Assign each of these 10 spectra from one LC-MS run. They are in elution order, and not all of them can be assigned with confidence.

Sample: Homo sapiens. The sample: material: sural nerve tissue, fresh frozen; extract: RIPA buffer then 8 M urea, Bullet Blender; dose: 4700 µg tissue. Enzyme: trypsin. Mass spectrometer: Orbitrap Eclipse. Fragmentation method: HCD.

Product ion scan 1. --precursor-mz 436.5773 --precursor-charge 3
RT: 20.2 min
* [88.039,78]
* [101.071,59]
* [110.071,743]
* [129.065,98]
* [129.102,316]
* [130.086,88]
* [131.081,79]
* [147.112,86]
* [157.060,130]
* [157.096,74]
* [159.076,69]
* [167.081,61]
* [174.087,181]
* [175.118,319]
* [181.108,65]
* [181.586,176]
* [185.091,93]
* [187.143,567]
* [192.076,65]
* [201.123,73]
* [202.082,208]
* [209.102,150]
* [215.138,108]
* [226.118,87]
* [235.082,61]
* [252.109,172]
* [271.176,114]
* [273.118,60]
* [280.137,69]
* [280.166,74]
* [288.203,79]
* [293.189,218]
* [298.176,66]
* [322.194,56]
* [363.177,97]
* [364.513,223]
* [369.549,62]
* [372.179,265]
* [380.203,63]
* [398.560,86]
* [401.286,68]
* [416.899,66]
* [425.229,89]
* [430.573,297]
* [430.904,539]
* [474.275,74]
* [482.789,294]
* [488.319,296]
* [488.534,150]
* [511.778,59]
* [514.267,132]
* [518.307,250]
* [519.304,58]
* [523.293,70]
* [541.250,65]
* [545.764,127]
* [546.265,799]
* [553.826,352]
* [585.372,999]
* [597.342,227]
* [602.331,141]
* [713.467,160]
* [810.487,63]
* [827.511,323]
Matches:
* NSAAHNKPSLIR [very strong]
Peak assignments:
Imm-H: 110.071
internal-SA-CO: 131.081
internal-PS-CO: 157.096
internal-SA: 159.076
internal-PS-H2O: 167.081
a2: 174.087
y1: 175.118
internal-AH-CO: 181.108
internal-PS: 185.091
internal-SL: 201.123
b2: 202.082
internal-AH: 209.102
internal-HN: 252.109
y2-NH3: 271.176
b3: 273.118
internal-PSL-H2O: 280.166
y2: 288.203
y5²⁺: 293.189
internal-PSL: 298.176
y10³⁺: 369.549
internal-HNK: 380.203
y11³⁺: 398.560
y3: 401.286
precursor-H2O³⁺: 430.573
precursor-NH3³⁺: 430.904
y8-NH3²⁺: 474.275
y8²⁺: 482.789
y4: 488.319
y9²⁺: 518.307
y10²⁺: 553.826
y5: 585.372
y11²⁺: 597.342
y6: 713.467
y7-NH3: 810.487
y7: 827.511

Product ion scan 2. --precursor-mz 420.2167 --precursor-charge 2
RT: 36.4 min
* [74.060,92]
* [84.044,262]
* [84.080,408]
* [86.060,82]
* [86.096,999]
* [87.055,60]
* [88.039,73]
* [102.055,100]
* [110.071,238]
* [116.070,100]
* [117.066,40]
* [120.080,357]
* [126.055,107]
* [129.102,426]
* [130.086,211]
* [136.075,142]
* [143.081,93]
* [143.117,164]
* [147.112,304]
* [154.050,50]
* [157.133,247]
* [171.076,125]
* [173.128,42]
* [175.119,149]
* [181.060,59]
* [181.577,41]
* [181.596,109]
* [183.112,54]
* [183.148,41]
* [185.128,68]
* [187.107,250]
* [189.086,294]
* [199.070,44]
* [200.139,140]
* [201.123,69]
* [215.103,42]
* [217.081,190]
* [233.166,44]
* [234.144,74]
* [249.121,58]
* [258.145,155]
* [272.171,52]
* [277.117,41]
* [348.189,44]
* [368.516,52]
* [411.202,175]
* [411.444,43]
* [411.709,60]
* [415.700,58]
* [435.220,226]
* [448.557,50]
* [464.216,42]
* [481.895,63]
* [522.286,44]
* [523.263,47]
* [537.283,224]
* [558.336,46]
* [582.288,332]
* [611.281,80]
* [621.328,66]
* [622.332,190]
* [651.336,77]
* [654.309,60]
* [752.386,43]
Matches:
* SGLFGGSSK [very strong]
Peak assignments:
Imm-K-NH3: 84.080
Imm-L/I: 86.096
a2: 117.066
Imm-F: 120.080
y1-H2O: 129.102
y1-NH3: 130.086
y1: 147.112
y2: 234.144
b3: 258.145
y7²⁺: 348.189
y5: 435.220
y6: 582.288
y8: 752.386

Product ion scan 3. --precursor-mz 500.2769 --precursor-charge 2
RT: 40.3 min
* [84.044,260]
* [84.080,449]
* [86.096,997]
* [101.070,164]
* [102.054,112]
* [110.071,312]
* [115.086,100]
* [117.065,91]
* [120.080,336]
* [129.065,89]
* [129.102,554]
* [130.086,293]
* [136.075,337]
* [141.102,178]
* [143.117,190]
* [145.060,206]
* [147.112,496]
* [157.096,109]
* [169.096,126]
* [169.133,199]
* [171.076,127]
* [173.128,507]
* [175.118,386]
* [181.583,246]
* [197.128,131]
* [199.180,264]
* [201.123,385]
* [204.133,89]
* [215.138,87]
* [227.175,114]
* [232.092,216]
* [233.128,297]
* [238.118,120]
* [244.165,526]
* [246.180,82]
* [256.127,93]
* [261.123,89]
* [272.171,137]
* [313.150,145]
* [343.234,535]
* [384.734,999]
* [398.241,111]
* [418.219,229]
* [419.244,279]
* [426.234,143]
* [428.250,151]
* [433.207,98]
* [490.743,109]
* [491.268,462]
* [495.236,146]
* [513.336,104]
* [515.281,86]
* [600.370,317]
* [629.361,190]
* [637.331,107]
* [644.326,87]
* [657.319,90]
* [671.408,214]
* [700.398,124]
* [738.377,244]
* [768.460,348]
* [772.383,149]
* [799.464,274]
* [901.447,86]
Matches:
* SGSPASGIPVK [very strong]
Peak assignments:
Imm-K-NH3: 84.080
Imm-L/I: 86.096
a2: 117.065
y1-H2O: 129.102
y1-NH3: 130.086
b2: 145.060
y1: 147.112
b3: 232.092
internal-SPA-H2O: 238.118
y2: 246.180
internal-SPA: 256.127
internal-GSPA: 313.150
y3: 343.234
y8²⁺: 384.734
y9-H2O²⁺: 419.244
internal-PASGI: 426.234
y9²⁺: 428.250
precursor-H2O²⁺: 491.268
y5: 513.336
y6: 600.370
b8: 657.319
y7: 671.408
y8: 768.460

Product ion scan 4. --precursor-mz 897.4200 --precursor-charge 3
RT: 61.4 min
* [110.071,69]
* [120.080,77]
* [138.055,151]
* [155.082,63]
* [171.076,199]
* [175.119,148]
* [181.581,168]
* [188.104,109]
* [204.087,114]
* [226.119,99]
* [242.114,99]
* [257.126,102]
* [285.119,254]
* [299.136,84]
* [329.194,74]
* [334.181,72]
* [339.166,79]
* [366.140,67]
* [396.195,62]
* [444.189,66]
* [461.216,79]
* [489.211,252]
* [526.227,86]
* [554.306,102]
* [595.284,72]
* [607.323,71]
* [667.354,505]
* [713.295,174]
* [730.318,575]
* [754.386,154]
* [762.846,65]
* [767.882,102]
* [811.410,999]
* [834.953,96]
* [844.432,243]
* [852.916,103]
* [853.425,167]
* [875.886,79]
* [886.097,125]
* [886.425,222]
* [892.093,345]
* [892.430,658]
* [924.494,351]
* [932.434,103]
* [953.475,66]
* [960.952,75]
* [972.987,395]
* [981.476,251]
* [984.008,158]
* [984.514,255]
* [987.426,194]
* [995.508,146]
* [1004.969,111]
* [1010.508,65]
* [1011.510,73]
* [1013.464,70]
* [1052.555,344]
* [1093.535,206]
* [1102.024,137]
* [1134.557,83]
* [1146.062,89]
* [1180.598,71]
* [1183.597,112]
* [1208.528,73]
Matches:
* GFP(ox)GNP(ox)GAP(ox)GSP(ox)GPAGQQGAIGSP(ox)GPAGPR [very weak]
Peak assignments:
Imm-F: 120.080
y1: 175.119
internal-GPA: 226.119
internal-P(ox)GA: 242.114
internal-AGQ: 257.126
internal-P(ox)GN: 285.119
internal-GAP(ox)G: 299.136
y3: 329.194
y7²⁺: 334.181
internal-P(ox)GPA: 339.166
a5: 461.216
b5: 489.211
internal-P(ox)GNP(ox)GA: 526.227
y6: 554.306
y7: 667.354
b8-NH3: 713.295
b8: 730.318
y8: 754.386
y9: 811.410
y10: 924.494
b11: 987.426
y12: 1052.555
y13: 1180.598

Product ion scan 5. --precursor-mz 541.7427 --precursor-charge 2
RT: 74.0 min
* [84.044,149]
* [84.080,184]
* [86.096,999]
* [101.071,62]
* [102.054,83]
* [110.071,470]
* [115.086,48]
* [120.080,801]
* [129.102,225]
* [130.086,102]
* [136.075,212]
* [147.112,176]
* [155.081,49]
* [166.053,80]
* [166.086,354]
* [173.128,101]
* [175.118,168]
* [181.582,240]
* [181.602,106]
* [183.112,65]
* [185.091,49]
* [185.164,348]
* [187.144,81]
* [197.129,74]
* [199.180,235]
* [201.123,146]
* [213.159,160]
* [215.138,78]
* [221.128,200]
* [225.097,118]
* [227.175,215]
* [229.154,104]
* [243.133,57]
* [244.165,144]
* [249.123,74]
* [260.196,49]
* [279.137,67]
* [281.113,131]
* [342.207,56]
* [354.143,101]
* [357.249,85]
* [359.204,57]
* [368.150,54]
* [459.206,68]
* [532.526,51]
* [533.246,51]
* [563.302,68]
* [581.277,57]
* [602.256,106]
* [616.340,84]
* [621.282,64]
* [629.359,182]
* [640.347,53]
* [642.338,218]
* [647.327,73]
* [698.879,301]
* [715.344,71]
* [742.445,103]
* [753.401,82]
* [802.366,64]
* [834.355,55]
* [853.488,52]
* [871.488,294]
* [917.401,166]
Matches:
* TFSHELSDF [weak]
Peak assignments:
Imm-E-H2O: 84.044
Imm-L/I: 86.096
Imm-E: 102.054
Imm-H: 110.071
Imm-F: 120.080
y1: 166.086
a2: 221.128
b2: 249.123
y2: 281.113
internal-SHE: 354.143
y3: 368.150
b8²⁺: 459.206
b5: 602.256
b6: 715.344
b7: 802.366
y7: 834.355
b8: 917.401

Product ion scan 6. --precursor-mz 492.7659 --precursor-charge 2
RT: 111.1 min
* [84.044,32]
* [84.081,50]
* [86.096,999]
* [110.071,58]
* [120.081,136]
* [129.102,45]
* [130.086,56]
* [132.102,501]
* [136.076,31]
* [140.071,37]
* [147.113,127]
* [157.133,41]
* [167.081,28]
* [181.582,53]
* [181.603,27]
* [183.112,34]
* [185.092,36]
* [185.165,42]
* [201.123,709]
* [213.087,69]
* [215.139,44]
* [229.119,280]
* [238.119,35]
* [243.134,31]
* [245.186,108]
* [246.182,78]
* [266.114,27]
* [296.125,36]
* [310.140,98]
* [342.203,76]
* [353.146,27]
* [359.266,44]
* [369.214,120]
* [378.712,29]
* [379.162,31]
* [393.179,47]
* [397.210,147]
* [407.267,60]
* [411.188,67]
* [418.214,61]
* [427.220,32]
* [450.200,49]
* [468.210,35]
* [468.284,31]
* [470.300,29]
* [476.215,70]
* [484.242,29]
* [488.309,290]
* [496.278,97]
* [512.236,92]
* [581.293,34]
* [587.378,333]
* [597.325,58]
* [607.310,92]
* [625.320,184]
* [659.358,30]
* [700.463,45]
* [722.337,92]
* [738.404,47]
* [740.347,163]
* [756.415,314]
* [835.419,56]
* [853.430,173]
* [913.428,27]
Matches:
* DLPPDTTLL [strong]
Peak assignments:
Imm-L/I: 86.096
y1: 132.102
internal-PD-CO: 185.092
a2: 201.123
internal-PD: 213.087
internal-TL: 215.139
b2: 229.119
y2: 245.186
internal-PPD: 310.140
internal-PPDT: 411.188
internal-PPDTT: 512.236
internal-PPDTTL: 625.320
y6: 659.358
b7-H2O: 722.337
y7-H2O: 738.404
b7: 740.347
y7: 756.415
b8-H2O: 835.419
b8: 853.430

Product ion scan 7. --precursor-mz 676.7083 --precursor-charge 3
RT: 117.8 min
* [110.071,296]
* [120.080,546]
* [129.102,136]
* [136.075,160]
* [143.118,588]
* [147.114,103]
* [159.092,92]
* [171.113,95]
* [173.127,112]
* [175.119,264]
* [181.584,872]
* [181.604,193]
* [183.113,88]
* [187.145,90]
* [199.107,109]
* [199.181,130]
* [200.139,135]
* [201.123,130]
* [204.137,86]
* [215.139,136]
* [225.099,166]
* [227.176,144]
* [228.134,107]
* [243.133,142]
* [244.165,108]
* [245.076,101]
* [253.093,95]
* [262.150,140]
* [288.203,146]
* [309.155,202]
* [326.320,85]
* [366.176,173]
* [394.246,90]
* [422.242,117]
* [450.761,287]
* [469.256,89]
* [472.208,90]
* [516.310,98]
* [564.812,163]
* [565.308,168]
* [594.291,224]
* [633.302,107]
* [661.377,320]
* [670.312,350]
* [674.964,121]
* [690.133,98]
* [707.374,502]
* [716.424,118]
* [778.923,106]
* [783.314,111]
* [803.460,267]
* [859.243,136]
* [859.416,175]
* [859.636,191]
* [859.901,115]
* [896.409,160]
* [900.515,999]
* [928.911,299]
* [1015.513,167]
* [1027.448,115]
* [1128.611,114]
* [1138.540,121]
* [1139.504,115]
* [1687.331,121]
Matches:
* N(deam)HLVEIPPNLPSSLVELR [very strong]
Peak assignments:
Imm-H: 110.071
y1: 175.119
a2: 225.099
b2: 253.093
y2: 288.203
internal-PPN: 309.155
b3: 366.176
internal-IPPN: 422.242
y8²⁺: 450.761
y4: 516.310
b10²⁺: 564.812
b5: 594.291
y12²⁺: 661.377
b6: 707.374
y6: 716.424
y7: 803.460
y8: 900.515
b9: 1015.513
b10: 1128.611

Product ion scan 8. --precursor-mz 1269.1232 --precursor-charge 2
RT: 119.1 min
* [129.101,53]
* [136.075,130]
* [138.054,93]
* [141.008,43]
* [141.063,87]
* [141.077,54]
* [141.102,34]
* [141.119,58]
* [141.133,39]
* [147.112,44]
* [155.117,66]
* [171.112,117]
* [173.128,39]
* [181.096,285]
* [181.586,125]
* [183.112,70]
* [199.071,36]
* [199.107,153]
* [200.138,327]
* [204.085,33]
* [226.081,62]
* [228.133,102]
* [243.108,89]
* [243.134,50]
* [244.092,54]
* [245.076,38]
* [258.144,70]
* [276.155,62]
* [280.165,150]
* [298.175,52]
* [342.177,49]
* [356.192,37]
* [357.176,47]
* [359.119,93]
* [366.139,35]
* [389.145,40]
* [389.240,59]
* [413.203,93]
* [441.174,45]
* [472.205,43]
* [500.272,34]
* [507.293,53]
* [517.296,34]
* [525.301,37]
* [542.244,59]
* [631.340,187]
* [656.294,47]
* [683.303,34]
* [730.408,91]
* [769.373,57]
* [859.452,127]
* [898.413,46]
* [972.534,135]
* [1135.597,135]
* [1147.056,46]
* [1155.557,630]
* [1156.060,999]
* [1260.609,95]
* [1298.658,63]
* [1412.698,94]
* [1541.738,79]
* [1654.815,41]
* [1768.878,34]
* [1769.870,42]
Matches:
* NIPTVN(deam)ENLENYYLEVNQLEK [strong]
* NIPTVNEN(deam)LENYYLEVNQLEK [very weak]
The doubt is over which residue is modified.
Peak assignments for the first candidate:
y1-H2O: 129.101
Imm-Y: 136.075
y1: 147.112
internal-PT-CO: 171.112
internal-PT-H2O: 181.096
internal-PT: 199.107
a2: 200.138
internal-EN-H2O: 226.081
b2: 228.133
internal-NQ: 243.108
internal-LE: 243.134
internal-EN: 244.092
internal-N(deam)E: 245.076
y2-H2O: 258.144
y2: 276.155
internal-PTV-H2O: 280.165
internal-PTV: 298.175
internal-VNQ: 342.177
internal-NQL: 356.192
internal-ENL: 357.176
internal-N(deam)EN: 359.119
y3: 389.240
internal-PTVN(deam): 413.203
internal-NYY: 441.174
internal-N(deam)ENL: 472.205
y4-NH3: 500.272
b5-H2O: 507.293
y4: 517.296
b5: 525.301
internal-PTVN(deam)E: 542.244
y5: 631.340
y6: 730.408
b7: 769.373
y7: 859.452
y8: 972.534
y9: 1135.597
y19-NH3²⁺: 1147.056
y19²⁺: 1155.557
y19²⁺ iso1: 1156.060
precursor-NH3²⁺: 1260.609
y10: 1298.658
y11: 1412.698
y12: 1541.738
y13: 1654.815
y14: 1768.878
y14 iso1: 1769.870

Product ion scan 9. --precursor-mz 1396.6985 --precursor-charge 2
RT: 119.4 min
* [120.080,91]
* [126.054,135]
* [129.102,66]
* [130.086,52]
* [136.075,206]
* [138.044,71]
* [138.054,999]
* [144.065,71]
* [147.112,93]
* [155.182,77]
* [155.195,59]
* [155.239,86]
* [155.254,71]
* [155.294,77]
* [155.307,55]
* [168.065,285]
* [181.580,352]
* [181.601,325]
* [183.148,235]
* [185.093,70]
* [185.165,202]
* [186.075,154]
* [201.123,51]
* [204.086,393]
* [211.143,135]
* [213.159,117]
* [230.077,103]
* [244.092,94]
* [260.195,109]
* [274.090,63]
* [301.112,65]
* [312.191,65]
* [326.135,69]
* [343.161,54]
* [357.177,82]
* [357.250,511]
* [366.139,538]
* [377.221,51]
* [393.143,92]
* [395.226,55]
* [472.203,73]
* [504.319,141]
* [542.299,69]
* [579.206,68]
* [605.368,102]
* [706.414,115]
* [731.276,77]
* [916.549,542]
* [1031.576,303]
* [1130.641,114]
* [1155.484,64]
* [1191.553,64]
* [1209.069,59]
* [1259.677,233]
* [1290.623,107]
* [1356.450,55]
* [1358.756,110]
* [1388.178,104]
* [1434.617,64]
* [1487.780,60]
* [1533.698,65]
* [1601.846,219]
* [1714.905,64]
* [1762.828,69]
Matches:
* IVYNN(deam)ADGTEINEVEVDPITTFPLK [weak]
* IVYN(deam)NADGTEINEVEVDPITTFPLK [weak]
The doubt is over which residue is modified.
Peak assignments for the first candidate:
Imm-F: 120.080
y1-H2O: 129.102
y1-NH3: 130.086
Imm-Y: 136.075
y1: 147.112
internal-PI-CO: 183.148
a2: 185.165
internal-PI: 211.143
b2: 213.159
internal-NN(deam): 230.077
internal-NE: 244.092
y2: 260.195
internal-NN(deam)A: 301.112
internal-PIT: 312.191
internal-NEV: 343.161
internal-EIN: 357.177
y3: 357.250
internal-YNN(deam): 393.143
internal-NEVE: 472.203
y4: 504.319
y5: 605.368
y6: 706.414
y8: 916.549
y9: 1031.576
y10: 1130.641
b11: 1191.553
y22²⁺: 1209.069
y11: 1259.677
y23²⁺: 1290.623
y12: 1358.756
precursor-NH3²⁺: 1388.178
b13: 1434.617
y13: 1487.780
b14: 1533.698
y14: 1601.846
y15: 1714.905

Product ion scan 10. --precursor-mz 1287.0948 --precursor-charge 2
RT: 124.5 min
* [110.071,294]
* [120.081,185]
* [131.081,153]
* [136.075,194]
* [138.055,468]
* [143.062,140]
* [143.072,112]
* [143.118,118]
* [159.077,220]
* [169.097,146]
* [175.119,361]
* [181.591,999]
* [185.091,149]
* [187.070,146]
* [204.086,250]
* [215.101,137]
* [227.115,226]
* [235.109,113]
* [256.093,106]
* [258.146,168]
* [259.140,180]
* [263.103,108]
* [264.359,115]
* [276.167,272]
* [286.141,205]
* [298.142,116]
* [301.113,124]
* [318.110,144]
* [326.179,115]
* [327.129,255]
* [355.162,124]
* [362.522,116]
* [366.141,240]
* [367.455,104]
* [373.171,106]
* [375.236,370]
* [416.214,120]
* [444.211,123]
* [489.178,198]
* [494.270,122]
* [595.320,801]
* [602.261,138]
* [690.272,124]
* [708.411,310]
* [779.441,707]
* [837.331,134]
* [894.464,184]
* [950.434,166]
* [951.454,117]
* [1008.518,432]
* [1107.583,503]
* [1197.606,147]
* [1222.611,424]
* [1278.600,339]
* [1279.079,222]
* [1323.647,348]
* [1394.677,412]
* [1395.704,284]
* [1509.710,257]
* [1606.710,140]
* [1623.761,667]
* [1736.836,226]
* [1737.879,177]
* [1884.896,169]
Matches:
* SAVDAMDFINDATDVNDALGYVTR [very strong]
Peak assignments:
Imm-F: 120.081
a2: 131.081
Imm-Y: 136.075
b2: 159.077
y1: 175.119
internal-DA: 187.070
internal-VD: 215.101
internal-DF-CO: 235.109
b3: 258.146
y2-NH3: 259.140
internal-DF: 263.103
y2: 276.167
internal-AVD: 286.141
internal-NDA: 301.113
internal-DAM: 318.110
b4-H2O: 355.162
b4: 373.171
y3: 375.236
a5: 416.214
b5: 444.211
y5: 595.320
b7: 690.272
y6: 708.411
y7: 779.441
b8: 837.331
y8: 894.464
b9: 950.434
y9: 1008.518
y10: 1107.583
y11: 1222.611
precursor-NH3²⁺: 1278.600
y12: 1323.647
y13: 1394.677
y14: 1509.710
y15-NH3: 1606.710
y15: 1623.761
y16: 1736.836